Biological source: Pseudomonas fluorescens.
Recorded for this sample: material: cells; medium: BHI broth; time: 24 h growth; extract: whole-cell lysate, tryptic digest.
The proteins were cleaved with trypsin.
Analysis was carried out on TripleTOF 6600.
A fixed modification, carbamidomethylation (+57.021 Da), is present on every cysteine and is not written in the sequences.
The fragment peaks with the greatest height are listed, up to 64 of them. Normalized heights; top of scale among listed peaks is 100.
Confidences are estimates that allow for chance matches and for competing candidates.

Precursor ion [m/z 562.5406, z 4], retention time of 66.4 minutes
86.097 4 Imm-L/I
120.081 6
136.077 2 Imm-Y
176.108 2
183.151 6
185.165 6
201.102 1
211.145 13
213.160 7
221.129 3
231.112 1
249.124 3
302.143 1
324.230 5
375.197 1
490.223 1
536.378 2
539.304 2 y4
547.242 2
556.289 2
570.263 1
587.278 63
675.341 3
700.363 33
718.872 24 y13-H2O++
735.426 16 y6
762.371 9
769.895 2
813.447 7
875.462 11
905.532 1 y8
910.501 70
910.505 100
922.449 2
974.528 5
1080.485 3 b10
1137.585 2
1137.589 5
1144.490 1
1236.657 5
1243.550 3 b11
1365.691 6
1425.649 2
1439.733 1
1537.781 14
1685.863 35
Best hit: VSDTVKYDGDYVAVPVNIHR
ID confidence: 90%
Chemical formula: C100H155N27O32
Calculated monoisotopic mass: 2246.1331 Da
Error: +0.1 ppm
Share of listed intensity explained: 11%
Cleavages seen: 5 of 19
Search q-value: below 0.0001
Precursor neutral mass: 2246.133 Da